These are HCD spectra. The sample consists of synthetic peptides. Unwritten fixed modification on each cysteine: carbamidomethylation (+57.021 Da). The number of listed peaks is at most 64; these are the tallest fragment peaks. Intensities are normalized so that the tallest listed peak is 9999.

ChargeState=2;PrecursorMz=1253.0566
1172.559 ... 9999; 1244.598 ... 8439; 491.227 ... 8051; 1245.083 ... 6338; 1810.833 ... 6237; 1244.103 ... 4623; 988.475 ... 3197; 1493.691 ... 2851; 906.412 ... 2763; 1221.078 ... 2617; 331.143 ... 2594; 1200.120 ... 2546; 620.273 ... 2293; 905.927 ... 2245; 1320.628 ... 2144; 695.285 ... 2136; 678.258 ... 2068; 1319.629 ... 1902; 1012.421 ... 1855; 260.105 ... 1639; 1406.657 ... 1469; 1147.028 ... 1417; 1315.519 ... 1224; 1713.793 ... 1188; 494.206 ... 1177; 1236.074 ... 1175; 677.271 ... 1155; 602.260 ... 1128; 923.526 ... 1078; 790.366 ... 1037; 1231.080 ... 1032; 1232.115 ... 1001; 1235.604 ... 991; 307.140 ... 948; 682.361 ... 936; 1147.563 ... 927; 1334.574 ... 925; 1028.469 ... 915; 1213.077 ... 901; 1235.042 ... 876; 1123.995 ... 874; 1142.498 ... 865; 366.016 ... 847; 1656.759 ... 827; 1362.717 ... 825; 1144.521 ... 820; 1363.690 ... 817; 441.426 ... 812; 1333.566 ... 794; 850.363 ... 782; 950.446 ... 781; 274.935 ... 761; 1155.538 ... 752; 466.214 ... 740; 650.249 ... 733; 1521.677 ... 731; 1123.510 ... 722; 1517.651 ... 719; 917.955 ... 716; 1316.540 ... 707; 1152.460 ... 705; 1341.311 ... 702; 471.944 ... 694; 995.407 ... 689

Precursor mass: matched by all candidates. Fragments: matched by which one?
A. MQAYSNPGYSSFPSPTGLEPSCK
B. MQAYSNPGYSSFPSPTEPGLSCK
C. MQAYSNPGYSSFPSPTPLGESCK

The answer is MQAYSNPGYSSFPSPTGLEPSCK, option A. Matched ions (b and y): 21 for A, 19 for B and 19 for C.

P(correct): 99%
Peak labels: 307.140 = y2 +CK, 491.227 = y4 +PS, 620.273 = y5 +E, 790.366 = y7 +GL, 988.475 = y9 +PT, 1172.559 = y11 +PS, 1319.629 = y12 +F, 1406.657 = y13 +S, 1493.691 = y14 +S, 1656.759 = y15 +Y, 1713.793 = y16 +G, 1810.833 = y17 +P, 905.927 = y17++, 1123.510 = y21++, 260.105 = b2 +MQ, 331.143 = b3 +A, 494.206 = b4 +Y, 695.285 = b6 +SN, 1012.421 = b9 +PGY, 1333.566 = b12 +SSF, 1517.651 = b14 +PS, 602.260 = y5-H2O, 1155.538 = y11-NH3, 677.271 = b6-H2O, 678.258 = b6-NH3, 995.407 = b9-NH3, 1315.519 = b12-H2O, 1316.540 = b12-NH3, 466.214 = a4, 1320.628 = y12 isotope, 1334.574 = b12 isotope